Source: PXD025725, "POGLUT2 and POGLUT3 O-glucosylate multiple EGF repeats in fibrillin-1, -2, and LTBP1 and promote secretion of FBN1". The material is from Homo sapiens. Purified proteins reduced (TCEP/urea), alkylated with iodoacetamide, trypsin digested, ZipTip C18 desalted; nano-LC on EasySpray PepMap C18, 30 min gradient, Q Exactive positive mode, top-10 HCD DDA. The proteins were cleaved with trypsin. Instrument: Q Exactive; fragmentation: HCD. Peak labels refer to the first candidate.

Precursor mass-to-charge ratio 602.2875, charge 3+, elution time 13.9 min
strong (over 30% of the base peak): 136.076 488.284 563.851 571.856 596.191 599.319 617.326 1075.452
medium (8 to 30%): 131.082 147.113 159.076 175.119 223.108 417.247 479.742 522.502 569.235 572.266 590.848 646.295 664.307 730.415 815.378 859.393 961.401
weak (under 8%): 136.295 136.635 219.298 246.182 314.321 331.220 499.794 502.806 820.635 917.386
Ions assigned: 617.326: y6, 488.284: y5, 1075.452: b11, 136.076: immonium Y, 599.319: y6-H2O, 417.247: y4, 159.076: b2, 730.415: y7, 131.082: a2, 961.401: b10, 147.113: y1, 815.378: y16-NH3^2+, 246.182: y2
Candidate sequences: {"ASYTSHGADANLEAGNVK": "fairly high"}
PTMs: none
Error: +1.1 ppm
Matched intensity: 62%
Cleavages seen: 8 of 17
Protein: Fibrillin-1 (FBN1, P35555)
Location: 18-35
Organism: Homo sapiens
Observed mass: 1803.841 Da
Specificity: one end was not made by the enzyme